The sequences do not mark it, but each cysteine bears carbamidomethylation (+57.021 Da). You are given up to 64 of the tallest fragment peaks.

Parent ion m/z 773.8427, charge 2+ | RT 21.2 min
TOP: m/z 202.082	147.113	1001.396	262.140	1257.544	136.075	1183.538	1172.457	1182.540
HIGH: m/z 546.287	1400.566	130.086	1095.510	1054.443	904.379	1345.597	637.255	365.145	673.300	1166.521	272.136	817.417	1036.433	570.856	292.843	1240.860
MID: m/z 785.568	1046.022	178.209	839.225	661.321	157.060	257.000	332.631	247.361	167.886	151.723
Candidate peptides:
1) SNYSYDRN[Deamidated]GNLDK (99%)
Modifications: deamidation on N8; Chemical formula: C64H95N19O26; Monoisotopic mass: 1545.6696 Da; Precursor mass error: +0.8 ppm; Share of listed intensity explained: 67%; Bond coverage: 9 of 12; Source protein: YD repeat protein (Fjoh_0606, A5FMC0); Measured neutral mass: 1545.671 Da
Marked peaks:
ion	m/z
y1	147.113
y2	262.140
y5	546.287
y6	661.321
y7	817.417
y9	1095.510
y10	1182.540
y11	1345.597
y11^2+	673.300
b2	202.082
b3	365.145
b8	1001.396
b10	1172.457
b12	1400.566
y1-NH3	130.086
int(DR)	272.136
Imm-Y	136.075
y10 M+1	1183.538

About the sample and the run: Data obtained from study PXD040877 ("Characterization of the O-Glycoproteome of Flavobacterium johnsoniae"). This sample is of Flavobacterium johnsoniae UW101 origin. Sample details: strain: UW101; extract: SDS-PAGE gel bands, trypsin digest. Protease: trypsin. Analysis was carried out on Orbitrap Fusion Lumos.